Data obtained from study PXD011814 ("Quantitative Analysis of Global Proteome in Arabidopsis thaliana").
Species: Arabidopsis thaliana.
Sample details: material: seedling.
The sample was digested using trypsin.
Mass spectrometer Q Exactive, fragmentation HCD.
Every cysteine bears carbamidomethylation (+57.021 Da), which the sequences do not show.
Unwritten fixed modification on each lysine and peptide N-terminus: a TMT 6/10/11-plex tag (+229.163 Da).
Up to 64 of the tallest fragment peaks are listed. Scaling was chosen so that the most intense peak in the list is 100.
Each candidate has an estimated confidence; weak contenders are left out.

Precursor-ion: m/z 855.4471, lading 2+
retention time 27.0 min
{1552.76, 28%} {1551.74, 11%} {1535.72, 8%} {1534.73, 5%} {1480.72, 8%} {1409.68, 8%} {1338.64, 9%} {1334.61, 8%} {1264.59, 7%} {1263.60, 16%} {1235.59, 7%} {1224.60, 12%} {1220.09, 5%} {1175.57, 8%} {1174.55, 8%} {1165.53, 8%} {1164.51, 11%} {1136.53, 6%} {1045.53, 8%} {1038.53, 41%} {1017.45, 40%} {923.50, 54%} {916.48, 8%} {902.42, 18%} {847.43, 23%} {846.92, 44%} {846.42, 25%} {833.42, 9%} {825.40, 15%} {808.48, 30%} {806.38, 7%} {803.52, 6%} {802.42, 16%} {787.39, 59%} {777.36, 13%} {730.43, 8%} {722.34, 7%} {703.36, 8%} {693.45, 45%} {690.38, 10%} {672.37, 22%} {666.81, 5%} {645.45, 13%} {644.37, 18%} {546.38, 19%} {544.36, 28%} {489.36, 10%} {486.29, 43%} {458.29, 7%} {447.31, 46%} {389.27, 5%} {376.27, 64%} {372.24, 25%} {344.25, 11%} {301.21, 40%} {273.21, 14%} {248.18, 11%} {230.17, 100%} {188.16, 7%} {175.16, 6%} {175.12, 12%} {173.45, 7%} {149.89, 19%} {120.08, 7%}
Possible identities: {"AANWN(deam)DDFVAK": "firm, 99%"}
Elemental formula: C72[13C]8H118N16[15N]2O23; Calculated mass: 1708.8826 Da; Precursor error: -1.7 ppm; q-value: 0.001; Measured neutral mass: 1708.880 Da
Peak annotations: 376.27 y1, 447.31 y2, 546.38 y3, 693.45 y4, 808.48 y5, 923.50 y6, 1038.53 y7, 1224.60 y8, 1338.64 y9, 1409.68 y10, 301.21 b1, 372.24 b2, 486.29 b3, 672.37 b4, 787.39 b5, 902.42 b6, 1017.45 b7, 1164.51 b8, 1334.61 b10, 273.21 a1, 344.25 a2, 458.29 a3, 644.37 a4, 120.08 imm. F, 230.17 tag ion